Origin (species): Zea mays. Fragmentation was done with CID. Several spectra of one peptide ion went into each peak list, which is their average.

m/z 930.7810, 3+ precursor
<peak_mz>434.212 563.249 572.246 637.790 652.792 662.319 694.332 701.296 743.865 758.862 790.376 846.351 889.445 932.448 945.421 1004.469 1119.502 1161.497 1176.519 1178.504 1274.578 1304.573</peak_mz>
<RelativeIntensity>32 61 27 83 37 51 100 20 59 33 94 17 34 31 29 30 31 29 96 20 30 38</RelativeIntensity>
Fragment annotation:
- y3, 434.21
- y4, 563.25
- y11²⁺, 652.79
- y5, 662.32
- y13²⁺, 758.86
- y6, 790.38
- b8, 846.35
- y7, 889.45
- b9, 945.42
- y8, 1004.47
- y9, 1119.50
- b11, 1161.50
- y10, 1176.52
- b12, 1274.58
- y11, 1304.57
Call: MILSDDGNVSEILVQGDDVQVEQMR, probability 0.99
Modifications: none
Monoisotopic mass: 2789.3212 Da
Share of listed intensity explained: 65%
Residues whose order the peaks leave open: M1-N8, S10-E11, L13-V14, Q23-R25